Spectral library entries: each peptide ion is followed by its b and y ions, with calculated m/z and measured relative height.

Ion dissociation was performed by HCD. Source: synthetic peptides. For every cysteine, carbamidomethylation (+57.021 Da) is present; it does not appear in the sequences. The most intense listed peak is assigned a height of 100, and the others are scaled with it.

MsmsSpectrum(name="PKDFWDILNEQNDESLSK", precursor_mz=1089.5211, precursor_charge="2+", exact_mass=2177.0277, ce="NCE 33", data={147.113: (16, "y1"), 226.155: (67, "b2"), 234.145: (48, "y2"), 341.182: (61, "b3"), 347.229: (19, "y3"), 434.261: (51, "y4"), 488.250: (39, "b4"), 563.304: (43, "y5"), 674.330: (58, "b5"), 678.330: (22, "y6"), 789.357: (87, "b6"), 792.373: (50, "y7"), 902.441: (100, "b7"), 916.410: (5, "b15^2+"), 920.432: (35, "y8"), 1015.525: (71, "b8"), 1040.995: (19, "y17^2+"), 1049.475: (41, "y9"), 1163.517: (89, "y10"), 1258.610: (26, "b10"), 1276.602: (88, "y11"), 1389.686: (40, "y12"), 1504.713: (37, "y13"), 1615.739: (6, "b13")})

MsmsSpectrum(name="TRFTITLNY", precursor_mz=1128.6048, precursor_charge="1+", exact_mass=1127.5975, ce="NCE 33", data={258.156: (62, "b2"), 296.124: (40, "y2"), 405.224: (22, "b3"), 409.208: (9, "y3"), 506.272: (29, "b4"), 510.256: (14, "y4"), 619.356: (22, "b5"), 623.340: (8, "y5"), 720.404: (38, "b6"), 833.488: (43, "b7"), 947.531: (100, "b8"), 1027.557: (37, "y8")})

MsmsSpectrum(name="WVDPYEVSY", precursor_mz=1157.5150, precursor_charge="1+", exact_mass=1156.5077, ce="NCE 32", data={182.081: (13, "y1"), 269.113: (51, "y2"), 286.155: (51, "b2"), 368.182: (9, "y3"), 401.182: (100, "b3"), 497.224: (8, "y4"), 498.235: (16, "b4"), 660.288: (3, "y5"), 661.298: (21, "b5"), 757.340: (32, "y6"), 790.341: (65, "b6"), 872.367: (3, "y7"), 889.409: (23, "b7"), 976.441: (3, "b8")})

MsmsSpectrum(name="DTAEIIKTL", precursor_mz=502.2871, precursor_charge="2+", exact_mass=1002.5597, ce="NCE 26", data={132.102: (25, "y1"), 217.082: (89, "b2"), 233.150: (53, "y2"), 288.119: (26, "b3"), 294.210: (4, "y5^2+"), 358.731: (2, "y6^2+"), 361.245: (100, "y3"), 386.216: (2, "b7^2+"), 394.250: (13, "y7^2+"), 417.162: (87, "b4"), 436.740: (3, "b8^2+"), 444.774: (4, "y8^2+"), 474.329: (85, "y4"), 530.246: (49, "b5"), 587.413: (96, "y5"), 643.330: (19, "b6"), 716.455: (81, "y6"), 771.425: (2, "b7"), 787.492: (90, "y7"), 872.472: (20, "b8")})

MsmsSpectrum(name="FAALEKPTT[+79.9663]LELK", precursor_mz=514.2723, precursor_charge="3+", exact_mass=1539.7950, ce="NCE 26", data={147.113: (11, "y1"), 219.113: (52, "b2"), 260.197: (17, "y2"), 290.150: (10, "b3"), 389.239: (4, "y3"), 441.223: (4, "y7^2+"), 502.324: (6, "y4"), 505.270: (10, "y8^2+"), 532.277: (2, "b5"), 569.791: (6, "y9^2+"), 626.333: (20, "y10^2+"), 661.852: (100, "y11^2+"), 697.371: (38, "y12^2+"), 881.438: (23, "y7"), 1009.533: (4, "y8"), 1138.576: (2, "y9")})

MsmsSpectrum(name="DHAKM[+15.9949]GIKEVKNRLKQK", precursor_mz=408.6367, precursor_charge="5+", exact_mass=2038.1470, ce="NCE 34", data={147.113: (19, "y1"), 226.616: (2, "b4^2+"), 253.093: (100, "b2"), 275.171: (6, "y2"), 305.535: (5, "y7^3+"), 324.130: (34, "b3"), 338.557: (34, "y8^3+"), 393.751: (33, "y6^2+"), 403.266: (3, "y3"), 424.270: (11, "y10^3+"), 452.225: (10, "b4"), 457.798: (45, "y7^2+"), 480.972: (16, "y12^3+"), 507.333: (15, "y8^2+"), 513.755: (5, "b9^2+"), 529.984: (4, "y13^3+"), 571.854: (25, "y9^2+"), 572.682: (3, "y14^3+"), 635.901: (17, "y10^2+"), 786.494: (10, "y6"), 914.589: (3, "y7"), 1013.658: (3, "y8")})